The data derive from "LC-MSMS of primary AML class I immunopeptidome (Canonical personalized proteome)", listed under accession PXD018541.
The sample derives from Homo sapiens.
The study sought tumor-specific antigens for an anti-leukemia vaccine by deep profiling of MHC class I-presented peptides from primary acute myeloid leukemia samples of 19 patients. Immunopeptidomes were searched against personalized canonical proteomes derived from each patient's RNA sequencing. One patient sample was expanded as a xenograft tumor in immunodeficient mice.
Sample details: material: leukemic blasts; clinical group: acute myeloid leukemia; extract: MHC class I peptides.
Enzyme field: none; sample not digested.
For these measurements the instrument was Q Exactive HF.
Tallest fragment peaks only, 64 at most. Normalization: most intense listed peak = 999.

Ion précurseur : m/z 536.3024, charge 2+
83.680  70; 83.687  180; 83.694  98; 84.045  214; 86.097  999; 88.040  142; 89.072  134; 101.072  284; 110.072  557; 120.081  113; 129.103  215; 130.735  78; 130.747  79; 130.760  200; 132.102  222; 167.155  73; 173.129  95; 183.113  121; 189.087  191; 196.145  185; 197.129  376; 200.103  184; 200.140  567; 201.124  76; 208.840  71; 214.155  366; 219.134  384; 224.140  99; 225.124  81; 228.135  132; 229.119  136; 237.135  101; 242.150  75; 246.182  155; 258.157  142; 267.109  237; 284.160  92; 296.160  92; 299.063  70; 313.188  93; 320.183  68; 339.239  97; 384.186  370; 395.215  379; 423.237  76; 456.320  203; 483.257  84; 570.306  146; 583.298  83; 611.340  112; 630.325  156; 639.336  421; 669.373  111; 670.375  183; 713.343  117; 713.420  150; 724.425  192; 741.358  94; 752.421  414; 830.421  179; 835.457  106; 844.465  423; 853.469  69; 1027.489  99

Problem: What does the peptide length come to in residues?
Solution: Residue count: 9.

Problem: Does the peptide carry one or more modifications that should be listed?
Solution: No.

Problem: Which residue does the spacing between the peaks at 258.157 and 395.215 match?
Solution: Observed 137.058, residue mass 137.059, matched to histidine (H).

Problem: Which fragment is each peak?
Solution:
  86.097 imm. L/I
  110.072 imm. H
  120.081 imm. F
  132.102 y1
  201.124 y2-H2O
  219.134 y2
  258.157 b2
  320.183 y3
  395.215 b3
  611.340 a5
  639.336 b5
  724.425 a6
  752.421 b6
  835.457 b7-H2O
  853.469 b7

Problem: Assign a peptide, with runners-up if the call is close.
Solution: TRHPFLTSL (confidence 99%)

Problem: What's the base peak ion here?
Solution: It is imm. L/I at m/z 86.097: the immonium ion of leucine or isoleucine.

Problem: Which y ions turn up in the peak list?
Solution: y1, y2 and y3.